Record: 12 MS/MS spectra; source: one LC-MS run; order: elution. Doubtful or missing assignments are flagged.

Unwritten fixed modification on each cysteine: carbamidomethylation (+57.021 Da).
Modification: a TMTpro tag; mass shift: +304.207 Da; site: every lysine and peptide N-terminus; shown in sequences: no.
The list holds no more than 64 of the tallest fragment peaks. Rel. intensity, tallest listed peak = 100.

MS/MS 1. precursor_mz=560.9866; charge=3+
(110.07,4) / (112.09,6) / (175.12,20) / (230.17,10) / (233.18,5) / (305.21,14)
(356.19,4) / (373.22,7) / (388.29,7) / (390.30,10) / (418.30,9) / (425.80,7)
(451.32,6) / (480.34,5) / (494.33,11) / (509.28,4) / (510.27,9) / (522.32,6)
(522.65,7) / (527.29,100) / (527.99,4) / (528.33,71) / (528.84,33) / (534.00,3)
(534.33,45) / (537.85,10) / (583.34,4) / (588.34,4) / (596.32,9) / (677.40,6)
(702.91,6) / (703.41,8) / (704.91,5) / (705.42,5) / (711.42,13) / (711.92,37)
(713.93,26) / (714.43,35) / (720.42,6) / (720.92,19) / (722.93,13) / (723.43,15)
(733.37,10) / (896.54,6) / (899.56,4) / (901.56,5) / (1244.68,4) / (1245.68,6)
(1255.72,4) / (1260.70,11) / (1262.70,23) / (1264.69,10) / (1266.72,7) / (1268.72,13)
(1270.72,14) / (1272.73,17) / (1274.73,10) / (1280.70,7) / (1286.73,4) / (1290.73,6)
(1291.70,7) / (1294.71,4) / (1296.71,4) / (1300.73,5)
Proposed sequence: IKHS[Phospho]PGPTR [secure]
Formula: C59[13C]14H124N17[15N]4O21P
Matched intensity: 43%
Fragment ions: 175.12: y1 +R, 373.22: y3 +PT, 527.29: y5 +PG, 418.30: b1 +I, 425.80: b2++ +K, 494.33: b3++ +H, 356.19: y3-NH3, 509.28: y5-H2O, 510.27: y5-NH3, 596.32: y6-H3PO4, 733.37: y7-H3PO4, 583.34: y8-H3PO4++, 528.84: b4-H3PO4++, 1290.73: b6-H2O, 1291.70: b6-NH3, 390.30: a1, 528.33: precursor-H3PO4+++, 110.07: H immonium, 112.09: R-NH3 immonium, 305.21: tag ion

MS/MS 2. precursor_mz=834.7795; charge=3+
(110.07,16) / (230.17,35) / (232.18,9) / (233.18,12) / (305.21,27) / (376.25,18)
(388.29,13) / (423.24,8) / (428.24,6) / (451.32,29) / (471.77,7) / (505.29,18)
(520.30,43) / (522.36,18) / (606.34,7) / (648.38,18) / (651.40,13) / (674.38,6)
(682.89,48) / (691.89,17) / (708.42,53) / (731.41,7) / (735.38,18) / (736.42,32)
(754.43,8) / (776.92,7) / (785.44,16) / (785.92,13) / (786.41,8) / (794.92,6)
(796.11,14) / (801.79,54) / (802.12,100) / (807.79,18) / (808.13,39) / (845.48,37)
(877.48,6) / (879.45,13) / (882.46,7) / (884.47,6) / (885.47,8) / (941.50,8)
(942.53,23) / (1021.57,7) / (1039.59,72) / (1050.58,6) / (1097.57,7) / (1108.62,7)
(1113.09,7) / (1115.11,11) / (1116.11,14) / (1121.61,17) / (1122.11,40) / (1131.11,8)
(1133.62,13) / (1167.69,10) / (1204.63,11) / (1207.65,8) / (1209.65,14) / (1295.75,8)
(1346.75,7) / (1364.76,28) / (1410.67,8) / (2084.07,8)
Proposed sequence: AETEKQS[Phospho]PPHGEAK picked at isotope +1 [secure]
Formula: C87[13C]21H177N22[15N]6O36P
Matched intensity: 60%
Fragment ions: 451.32: y1 +K, 522.36: y2 +A, 651.40: y3 +E, 708.42: y4 +G, 845.48: y5 +H, 423.24: y5++, 942.53: y6 +P, 471.77: y6++, 1039.59: y7 +P, 520.30: y7++, 376.25: b1 +A, 505.29: b2 +E, 606.34: b3 +T, 735.38: b4 +E, 1167.69: b5 +K, 1295.75: b6 +Q, 648.38: b6++, 1021.57: y7-H2O, 1108.62: y8-H3PO4, 1364.76: b7-H3PO4, 682.89: b7-H3PO4++, 731.41: b8-H3PO4++, 941.50: b12-H3PO4++, 801.79: precursor-H3PO4+++, 110.07: H immonium, 305.21: tag ion, 802.12: precursor-H3PO4+++ 13C

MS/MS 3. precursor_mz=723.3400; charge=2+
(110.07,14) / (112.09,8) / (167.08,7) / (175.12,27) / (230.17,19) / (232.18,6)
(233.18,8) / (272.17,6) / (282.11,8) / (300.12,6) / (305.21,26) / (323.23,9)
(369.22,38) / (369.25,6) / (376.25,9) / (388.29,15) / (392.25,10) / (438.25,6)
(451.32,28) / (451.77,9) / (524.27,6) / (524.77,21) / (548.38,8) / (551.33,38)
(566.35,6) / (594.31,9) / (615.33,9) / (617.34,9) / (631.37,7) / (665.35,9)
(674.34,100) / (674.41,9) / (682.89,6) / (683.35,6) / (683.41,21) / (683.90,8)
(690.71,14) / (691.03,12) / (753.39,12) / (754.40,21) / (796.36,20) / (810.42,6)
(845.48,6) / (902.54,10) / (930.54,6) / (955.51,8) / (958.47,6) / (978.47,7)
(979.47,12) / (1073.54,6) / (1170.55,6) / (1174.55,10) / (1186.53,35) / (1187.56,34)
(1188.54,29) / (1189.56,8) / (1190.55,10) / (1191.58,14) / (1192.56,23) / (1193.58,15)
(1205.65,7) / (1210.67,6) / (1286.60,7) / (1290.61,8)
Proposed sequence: SSDSDLS[Phospho]PPR picked at isotope +1 [secure]
Formula: C50[13C]7H95N14[15N]2O25P
Matched intensity: 27%
Fragment ions: 175.12: y1 +R, 272.17: y2 +P, 369.22: y3 +P, 392.25: b1 +S, 594.31: b3 +SD, 796.36: b5 +SD, 438.25: y4-H3PO4, 551.33: y5-H3PO4, 753.39: y7-H3PO4, 978.47: b7-H3PO4, 112.09: R-NH3 immonium, 305.21: tag ion, 754.40: y7-H3PO4 13C, 979.47: b7-H3PO4 13C

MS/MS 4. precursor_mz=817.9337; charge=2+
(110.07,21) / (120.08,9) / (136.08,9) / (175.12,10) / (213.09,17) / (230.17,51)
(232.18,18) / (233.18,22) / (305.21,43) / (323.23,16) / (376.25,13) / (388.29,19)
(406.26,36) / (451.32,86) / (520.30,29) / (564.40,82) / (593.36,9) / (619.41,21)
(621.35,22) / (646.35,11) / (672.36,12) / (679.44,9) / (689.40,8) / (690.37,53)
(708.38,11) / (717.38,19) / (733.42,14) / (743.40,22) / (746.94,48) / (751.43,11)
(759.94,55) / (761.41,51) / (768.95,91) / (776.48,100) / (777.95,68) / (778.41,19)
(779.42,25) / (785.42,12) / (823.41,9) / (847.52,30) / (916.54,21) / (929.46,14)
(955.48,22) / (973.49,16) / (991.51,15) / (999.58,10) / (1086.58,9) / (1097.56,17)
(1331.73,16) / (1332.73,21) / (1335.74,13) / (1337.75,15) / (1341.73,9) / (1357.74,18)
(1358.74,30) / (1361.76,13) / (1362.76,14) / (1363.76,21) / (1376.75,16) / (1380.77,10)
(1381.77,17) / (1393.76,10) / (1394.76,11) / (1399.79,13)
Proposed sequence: TNTS[Phospho]APDLK [secure]
Formula: C55[13C]14H118N13[15N]4O25P
Matched intensity: 46%
Fragment ions: 451.32: y1 +K, 564.40: y2 +L, 679.44: y3 +D, 776.48: y4 +P, 847.52: y5 +A, 406.26: b1 +T, 520.30: b2 +N, 621.35: b3 +T, 916.54: y6-H3PO4, 1097.56: y7-H2O, 690.37: b4-H3PO4, 761.41: b5-H3PO4, 973.49: b7-H3PO4, 1086.58: b8-H3PO4, 593.36: a3, 768.95: precursor-H3PO4++, 213.09: int PD, 305.21: tag ion

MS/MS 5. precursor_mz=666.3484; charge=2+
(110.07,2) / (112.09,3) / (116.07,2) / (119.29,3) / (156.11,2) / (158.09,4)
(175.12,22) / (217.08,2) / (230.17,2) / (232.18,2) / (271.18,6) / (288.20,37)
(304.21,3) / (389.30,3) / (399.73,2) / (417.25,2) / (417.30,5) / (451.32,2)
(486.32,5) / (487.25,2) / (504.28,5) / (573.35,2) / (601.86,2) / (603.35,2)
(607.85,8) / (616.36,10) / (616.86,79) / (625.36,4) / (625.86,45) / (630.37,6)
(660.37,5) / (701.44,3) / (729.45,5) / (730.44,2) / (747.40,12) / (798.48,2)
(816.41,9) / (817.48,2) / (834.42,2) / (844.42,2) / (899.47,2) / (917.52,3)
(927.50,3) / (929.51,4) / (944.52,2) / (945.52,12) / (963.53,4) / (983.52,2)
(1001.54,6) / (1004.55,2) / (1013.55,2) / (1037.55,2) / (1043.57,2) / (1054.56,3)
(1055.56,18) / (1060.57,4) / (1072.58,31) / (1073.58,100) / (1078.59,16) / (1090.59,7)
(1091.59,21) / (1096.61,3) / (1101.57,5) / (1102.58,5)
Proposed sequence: LS[Phospho]SGVSEIR [probable]
Formula: C47[13C]7H96N13[15N]2O21P
Matched intensity: 18%
Fragment ions: 175.12: y1 +R, 288.20: y2 +I, 417.25: y3 +E, 504.28: y4 +S, 603.35: y5 +V, 660.37: y6 +G, 747.40: y7 +S, 158.09: y1-NH3, 271.18: y2-NH3, 487.25: y4-NH3, 730.44: b5-H3PO4, 817.48: b6-H3PO4, 112.09: R-NH3 immonium

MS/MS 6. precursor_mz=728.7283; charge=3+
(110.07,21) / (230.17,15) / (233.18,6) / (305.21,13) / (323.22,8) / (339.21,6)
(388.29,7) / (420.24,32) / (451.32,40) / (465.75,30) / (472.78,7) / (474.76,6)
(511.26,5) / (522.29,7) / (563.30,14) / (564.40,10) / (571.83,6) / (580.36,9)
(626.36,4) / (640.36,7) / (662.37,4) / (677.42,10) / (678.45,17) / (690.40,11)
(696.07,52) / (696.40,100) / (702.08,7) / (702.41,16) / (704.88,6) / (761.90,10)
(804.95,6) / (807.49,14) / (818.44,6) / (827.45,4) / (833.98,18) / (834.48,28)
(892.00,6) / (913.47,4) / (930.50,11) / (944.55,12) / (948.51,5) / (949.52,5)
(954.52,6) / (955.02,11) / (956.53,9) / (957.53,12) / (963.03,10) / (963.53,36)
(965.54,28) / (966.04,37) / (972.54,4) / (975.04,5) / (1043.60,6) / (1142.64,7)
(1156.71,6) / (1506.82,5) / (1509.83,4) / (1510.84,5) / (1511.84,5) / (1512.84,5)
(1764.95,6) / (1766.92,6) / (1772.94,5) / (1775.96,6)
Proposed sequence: N[Deamidated]GS[Phospho]RLDIVHENLK [probable]
Formula: C79[13C]14H157N22[15N]4O31P
Matched intensity: 57%
Fragment ions: 451.32: y1 +K, 564.40: y2 +L, 678.45: y3 +N, 807.49: y4 +E, 944.55: y5 +H, 472.78: y5++, 1043.60: y6 +V, 1156.71: y7 +I, 1764.95: y12, 420.24: b1 +N[Deamidated], 833.98: y12-H3PO4++, 930.50: b6-H3PO4, 465.75: b6-H3PO4++, 522.29: b7-H3PO4++, 1142.64: b8-H3PO4, 571.83: b8-H3PO4++, 640.36: b9-H3PO4++, 704.88: b10-H3PO4++, 761.90: b11-H3PO4++, 818.44: b12-H3PO4++, 696.07: precursor-H3PO4+++, 110.07: H immonium, 305.21: tag ion, 696.40: precursor-H3PO4+++ 13C, 834.48: y12-H3PO4++ 13C

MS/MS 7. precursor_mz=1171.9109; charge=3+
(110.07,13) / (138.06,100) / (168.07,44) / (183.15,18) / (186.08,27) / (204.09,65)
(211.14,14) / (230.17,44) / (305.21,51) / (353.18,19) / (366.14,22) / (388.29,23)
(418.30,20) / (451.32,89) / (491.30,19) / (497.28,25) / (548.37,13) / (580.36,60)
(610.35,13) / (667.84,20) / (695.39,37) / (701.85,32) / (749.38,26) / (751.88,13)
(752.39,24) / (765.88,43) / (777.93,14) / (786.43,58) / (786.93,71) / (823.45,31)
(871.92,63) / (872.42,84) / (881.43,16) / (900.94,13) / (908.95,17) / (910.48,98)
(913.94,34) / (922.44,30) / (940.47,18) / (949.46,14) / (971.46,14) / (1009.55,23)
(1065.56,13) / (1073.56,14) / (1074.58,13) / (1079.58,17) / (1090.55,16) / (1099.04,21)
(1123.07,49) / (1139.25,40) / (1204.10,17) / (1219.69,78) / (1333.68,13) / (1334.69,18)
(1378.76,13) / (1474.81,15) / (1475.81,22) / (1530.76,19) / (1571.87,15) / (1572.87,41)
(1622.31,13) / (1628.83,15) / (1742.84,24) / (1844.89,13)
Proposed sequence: WEETRTPES[Phospho]QPDTPPGTPLVSQDEK picked at isotope +1 [probable]; alternatively WEETRT[Phospho]PESQPDTPPGTPLVSQDEK picked at isotope +1 [outside chance]
The peaks do not settle the modification site.
Formula: C137[13C]14H237N34[15N]4O55P
Matched intensity: 58%
Fragment ions under the best match: 451.32: y1 +K, 580.36: y2 +E, 695.39: y3 +D, 823.45: y4 +Q, 910.48: y5 +S, 1009.55: y6 +V, 1219.69: y8 +PL, 610.35: y8++, 1474.81: y11 +PGT, 1571.87: y12 +P, 786.43: y12++, 491.30: b1 +W, 749.38: b3 +EE, 1333.68: b8, 1090.55: b6-NH3, 701.85: b9-H3PO4++, 1530.76: b10-H3PO4, 765.88: b10-H3PO4++, 1742.84: b12-H3PO4, 871.92: b12-H3PO4++, 922.44: b13-H3PO4++, 183.15: int PL-CO, 211.14: int PL, 353.18: int TPPG, 305.21: tag ion, 786.93: y12++ 13C, 872.42: b12-H3PO4++ 13C, 1334.69: b8 13C, 1475.81: y11 13C, 1572.87: y12 13C

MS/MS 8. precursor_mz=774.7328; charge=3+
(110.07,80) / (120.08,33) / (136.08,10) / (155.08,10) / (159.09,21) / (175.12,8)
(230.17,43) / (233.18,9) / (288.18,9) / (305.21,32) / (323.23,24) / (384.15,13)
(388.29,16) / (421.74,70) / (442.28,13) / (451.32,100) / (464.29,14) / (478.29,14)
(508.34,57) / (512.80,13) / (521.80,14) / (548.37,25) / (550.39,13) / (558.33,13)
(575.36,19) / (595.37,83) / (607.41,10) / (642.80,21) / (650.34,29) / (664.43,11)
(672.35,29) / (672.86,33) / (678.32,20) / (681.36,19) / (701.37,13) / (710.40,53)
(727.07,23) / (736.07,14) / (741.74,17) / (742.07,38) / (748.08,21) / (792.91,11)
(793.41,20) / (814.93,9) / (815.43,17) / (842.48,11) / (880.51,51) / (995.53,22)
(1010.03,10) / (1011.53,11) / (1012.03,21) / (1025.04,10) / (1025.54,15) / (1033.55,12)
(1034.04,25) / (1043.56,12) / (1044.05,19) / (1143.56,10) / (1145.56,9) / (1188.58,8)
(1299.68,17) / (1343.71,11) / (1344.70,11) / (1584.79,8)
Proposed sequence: NRPTS[Phospho]ISWDGLDSGK picked at isotope +1 [probable]; alternatively NRPT[Phospho]SISWDGLDSGK picked at isotope +1 [outside chance]
The peaks do not settle the modification site.
Formula: C85[13C]14H160N23[15N]4O34P
Matched intensity: 50%
Fragment ions under the best match: 451.32: y1 +K, 508.34: y2 +G, 595.37: y3 +S, 710.40: y4 +D, 880.51: y6 +GL, 995.53: y7 +D, 575.36: b2 +NR, 288.18: b2++, 558.33: b2-NH3, 842.48: b5-H3PO4, 421.74: b5-H3PO4++, 478.29: b6-H3PO4++, 521.80: b7-H3PO4++, 1343.71: b9-H3PO4, 672.35: b9-H3PO4++, 814.93: b12-H3PO4++, 741.74: precursor-H3PO4+++, 159.09: W immonium, 305.21: tag ion, 672.86: b9-H3PO4++ 13C, 742.07: precursor-H3PO4+++ 13C, 815.43: b12-H3PO4++ 13C, 1344.70: b9-H3PO4 13C

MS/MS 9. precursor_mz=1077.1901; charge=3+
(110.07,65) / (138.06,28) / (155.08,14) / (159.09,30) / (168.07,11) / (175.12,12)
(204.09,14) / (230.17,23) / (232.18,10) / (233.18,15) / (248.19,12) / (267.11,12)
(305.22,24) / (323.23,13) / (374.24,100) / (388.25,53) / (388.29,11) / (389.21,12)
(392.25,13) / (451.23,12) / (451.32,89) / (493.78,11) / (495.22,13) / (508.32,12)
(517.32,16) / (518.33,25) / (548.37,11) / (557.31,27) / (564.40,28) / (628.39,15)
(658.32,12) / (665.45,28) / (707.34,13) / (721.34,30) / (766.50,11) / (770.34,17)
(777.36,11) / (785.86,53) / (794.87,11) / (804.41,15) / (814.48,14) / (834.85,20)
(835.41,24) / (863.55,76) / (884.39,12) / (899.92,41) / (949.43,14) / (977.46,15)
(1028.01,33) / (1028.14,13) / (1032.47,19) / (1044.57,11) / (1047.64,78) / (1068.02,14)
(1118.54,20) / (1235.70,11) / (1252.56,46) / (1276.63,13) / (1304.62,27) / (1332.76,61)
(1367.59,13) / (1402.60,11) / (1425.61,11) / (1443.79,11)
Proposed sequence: S[Phospho]PGSGSQSSGWHEVEPGMPSPTTLK picked at isotope +1 [uncertain]; alternatively SPGS[Phospho]GSQSSGWHEVEPGMPSPTTLK picked at isotope +1 [outside chance]; alternatively SPGSGS[Phospho]QSSGWHEVEPGMPSPTTLK picked at isotope +1 [outside chance]; alternatively SPGSGSQS[Phospho]SGWHEVEPGMPSPTTLK picked at isotope +1 [outside chance]
The peaks do not settle the modification site.
Fragment ions under the best match: 451.32: y1 +K, 564.40: y2 +L, 665.45: y3 +T, 766.50: y4 +T, 863.55: y5 +P, 1047.64: y7 +PS, 1235.70: y9 +GM, 1332.76: y10 +P, 770.34: b5, 1402.60: b11, 834.85: b13++ +HE, 884.39: b14++ +V, 1443.79: y11-H2O, 1118.54: b10-H3PO4, 1304.62: b11-H3PO4, 721.34: b12-H3PO4++, 785.86: b13-H3PO4++, 899.92: b15-H3PO4++, 155.08: int PG, 267.11: int HE, 495.22: int HEVE, 110.07: H immonium, 159.09: W immonium, 305.22: tag ion

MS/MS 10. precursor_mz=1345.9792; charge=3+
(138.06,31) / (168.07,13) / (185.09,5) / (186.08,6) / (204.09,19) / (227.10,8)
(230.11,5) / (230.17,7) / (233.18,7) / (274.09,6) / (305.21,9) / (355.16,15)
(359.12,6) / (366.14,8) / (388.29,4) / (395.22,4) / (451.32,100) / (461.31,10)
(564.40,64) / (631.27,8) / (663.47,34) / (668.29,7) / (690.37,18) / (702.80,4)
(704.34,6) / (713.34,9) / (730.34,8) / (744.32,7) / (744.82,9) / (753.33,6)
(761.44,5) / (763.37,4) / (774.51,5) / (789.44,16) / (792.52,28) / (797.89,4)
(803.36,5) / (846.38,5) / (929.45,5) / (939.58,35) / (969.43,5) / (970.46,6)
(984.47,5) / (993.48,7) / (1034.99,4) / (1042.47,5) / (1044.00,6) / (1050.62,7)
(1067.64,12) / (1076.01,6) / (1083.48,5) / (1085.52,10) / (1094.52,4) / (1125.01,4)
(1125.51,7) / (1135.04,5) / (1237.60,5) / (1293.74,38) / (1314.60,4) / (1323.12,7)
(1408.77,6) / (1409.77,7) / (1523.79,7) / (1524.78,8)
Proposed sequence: RCS[Phospho]VTSMESTVSSGTQ[Deamidated]TTVQDDPEQFEVIK [favoured]; alternatively RCS[Phospho]VTSMESTVSSGTQTTVQDDPEQFEVIK picked at isotope +1 [outside chance]
A deamidated peptide is hard to tell from a heavier isotope of the unmodified one.
Fragment ions under the best match: 451.32: y1 +K, 564.40: y2 +I, 663.47: y3 +V, 792.52: y4 +E, 939.58: y5 +F, 1067.64: y6 +Q, 1293.74: y8 +PE, 1408.77: y9 +D, 1523.79: y10 +D, 461.31: b1 +R, 668.29: b8++, 774.51: y4-H2O, 1050.62: y6-NH3, 690.37: b3-H3PO4, 789.44: b4-H3PO4, 395.22: b4-H3PO4++, 970.46: b5-H2O, 1237.60: b8-H3PO4, 702.80: b9-H2O++, 713.34: b10-H3PO4++, 753.33: b10-H2O++, 846.38: b12-H2O++, 1044.00: b17-H3PO4++, 1094.52: b18-H3PO4++, 1323.12: b22-H3PO4++, 227.10: int PE, 355.16: int PEQ, 359.12: int QDD, 631.27: int PEQFE, 730.34: int PEQFEV, 305.21: tag ion, 1409.77: y9 13C

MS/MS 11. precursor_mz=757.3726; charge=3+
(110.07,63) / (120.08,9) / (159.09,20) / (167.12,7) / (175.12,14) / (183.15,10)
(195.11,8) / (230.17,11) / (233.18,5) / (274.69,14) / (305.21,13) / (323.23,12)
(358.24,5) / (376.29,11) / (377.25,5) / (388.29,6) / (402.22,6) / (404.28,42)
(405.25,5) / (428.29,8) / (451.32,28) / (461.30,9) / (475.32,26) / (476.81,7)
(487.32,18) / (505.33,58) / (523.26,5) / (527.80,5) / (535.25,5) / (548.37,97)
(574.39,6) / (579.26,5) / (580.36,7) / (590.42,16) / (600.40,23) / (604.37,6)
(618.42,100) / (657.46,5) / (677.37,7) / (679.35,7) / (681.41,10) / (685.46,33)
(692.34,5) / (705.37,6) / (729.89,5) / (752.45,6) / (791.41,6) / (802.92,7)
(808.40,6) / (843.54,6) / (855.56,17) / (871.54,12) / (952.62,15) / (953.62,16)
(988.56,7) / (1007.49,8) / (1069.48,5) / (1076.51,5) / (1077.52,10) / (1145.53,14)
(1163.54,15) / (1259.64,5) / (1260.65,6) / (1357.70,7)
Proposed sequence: VAPLWHSS[Phospho]SEVISMADR picked at isotope +1 [favoured]; alternatively VAPLWHS[Phospho]SSEVISMADR picked at isotope +1 [outside chance]
The peaks do not settle the modification site.
Fragment ions under the best match: 175.12: y1 +R, 579.26: y5, 692.34: y6 +I, 791.41: y7 +V, 1007.49: y9 +SE, 404.28: b1 +V, 475.32: b2 +A, 685.46: b4 +PL, 871.54: b5 +W, 1076.51: y10-H3PO4, 1163.54: y11-H3PO4, 376.29: a1, 657.46: a4, 843.54: a5, 110.07: H immonium, 159.09: W immonium, 305.21: tag ion, 1077.52: y10-H3PO4 13C

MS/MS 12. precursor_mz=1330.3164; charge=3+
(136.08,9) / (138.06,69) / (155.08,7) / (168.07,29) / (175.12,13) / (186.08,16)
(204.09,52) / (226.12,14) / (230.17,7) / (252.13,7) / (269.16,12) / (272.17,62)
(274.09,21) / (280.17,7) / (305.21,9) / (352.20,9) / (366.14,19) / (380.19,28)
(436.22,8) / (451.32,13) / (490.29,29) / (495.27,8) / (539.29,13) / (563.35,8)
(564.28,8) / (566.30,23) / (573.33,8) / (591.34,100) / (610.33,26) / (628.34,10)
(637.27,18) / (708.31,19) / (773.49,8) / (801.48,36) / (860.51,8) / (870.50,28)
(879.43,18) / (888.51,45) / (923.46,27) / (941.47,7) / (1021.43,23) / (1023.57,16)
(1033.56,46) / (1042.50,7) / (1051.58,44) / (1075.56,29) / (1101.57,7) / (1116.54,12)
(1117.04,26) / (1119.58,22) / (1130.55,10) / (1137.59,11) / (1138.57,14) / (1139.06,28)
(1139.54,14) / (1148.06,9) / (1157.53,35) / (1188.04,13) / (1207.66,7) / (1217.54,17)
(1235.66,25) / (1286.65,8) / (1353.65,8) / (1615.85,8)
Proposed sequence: GGATPLSYPSPGPQPPGPSWTATFDPVPTDAPTS[Phospho]PR picked at isotope +1 [probable]
Formula: C171[13C]7H265N42[15N]2O58P
Matched intensity: 56%
Fragment ions: 175.12: y1 +R, 272.17: y2 +P, 637.27: y5 +PTS[Phospho], 708.31: y6 +A, 1021.43: y9 +PTD, 490.29: b3 +GGA, 591.34: b4 +T, 801.48: b6 +PL, 888.51: b7 +S, 1051.58: b8 +Y, 1235.66: b10 +PS, 539.29: y5-H3PO4, 610.33: y6-H3PO4, 923.46: y9-H3PO4, 1119.58: y11-H3PO4, 573.33: b4-H2O, 870.50: b7-H2O, 1033.56: b8-H2O, 563.35: a4, 773.49: a6, 860.51: a7, 1023.57: a8, 1207.66: a10, 155.08: int PG, 226.12: int PQ, 252.13: int PGP, 380.19: int PGPQ, 436.22: int PSPGP, 564.28: int PSPGPQ, 136.08: Y immonium, 305.21: tag ion

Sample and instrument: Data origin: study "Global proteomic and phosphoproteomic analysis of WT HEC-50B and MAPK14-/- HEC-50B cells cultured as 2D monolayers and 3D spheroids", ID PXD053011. Sample: Homo sapiens. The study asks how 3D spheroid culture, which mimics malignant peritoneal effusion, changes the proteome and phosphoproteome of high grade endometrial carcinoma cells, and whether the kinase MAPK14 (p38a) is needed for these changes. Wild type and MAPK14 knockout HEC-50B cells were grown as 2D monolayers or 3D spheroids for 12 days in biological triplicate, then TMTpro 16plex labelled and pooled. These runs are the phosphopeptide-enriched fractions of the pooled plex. Conditions of this sample: strain: HEC-50B; material: cells; time: 12 days culture; extract: phosphopeptides (Fe-NTA enrichment); mixed conditions: wild type and MAPK14 knockout, 2D monolayer and 3D spheroid; fraction: 3. Proteins were proteolysed with trypsin. Fragment spectra were generated by HCD and measured on Orbitrap Exploris 480.